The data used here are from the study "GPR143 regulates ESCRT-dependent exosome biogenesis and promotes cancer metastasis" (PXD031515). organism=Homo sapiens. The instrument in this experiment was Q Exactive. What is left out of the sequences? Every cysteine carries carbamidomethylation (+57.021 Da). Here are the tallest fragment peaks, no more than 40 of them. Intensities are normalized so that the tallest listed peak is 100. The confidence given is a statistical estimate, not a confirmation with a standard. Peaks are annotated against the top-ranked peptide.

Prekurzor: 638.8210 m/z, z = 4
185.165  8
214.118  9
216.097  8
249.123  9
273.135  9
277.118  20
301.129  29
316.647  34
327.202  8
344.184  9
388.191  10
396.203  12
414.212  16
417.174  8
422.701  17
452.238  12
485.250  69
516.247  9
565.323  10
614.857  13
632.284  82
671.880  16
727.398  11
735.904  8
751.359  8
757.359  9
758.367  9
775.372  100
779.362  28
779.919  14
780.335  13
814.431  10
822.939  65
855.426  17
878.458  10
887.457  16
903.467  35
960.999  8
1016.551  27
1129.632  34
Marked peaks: internal-NV = 214.118, internal-SQ = 216.097, internal-FE-CO = 249.123, a2 = 273.135, internal-FE = 277.118, b2 = 301.129, b5^2+ = 316.647, internal-NVL = 327.202, y6^2+ = 388.191, b3-H2O = 396.203, b3 = 414.212, internal-SSQN = 417.174, y7^2+ = 452.238, b4 = 485.250, y9^2+ = 565.323, y10^2+ = 614.857, b5 = 632.284, y11^2+ = 671.880, y12-NH3^2+ = 727.398, y12^2+ = 735.904, a6 = 751.359, y6-H2O = 757.359, y6 = 775.372, b6 = 779.362, y14-NH3^2+ = 814.431, y14^2+ = 822.939, y15-H2O^2+ = 878.458, y15^2+ = 887.457, y7 = 903.467, y16^2+ = 960.999, y8 = 1016.551, y9 = 1129.632
Top candidate: HYIAM[+15.9949]FESSQNVLLKPTESWR, secure
Modifications: oxidation on M5
Chemical formula: C115H174N30O34S
Cleavages seen: 13 of 20
From protein: Exportin-4 (XPO4, Q9C0E2)
Location: 246-266
Taxon: Homo sapiens
Observed mass: 2551.255 Da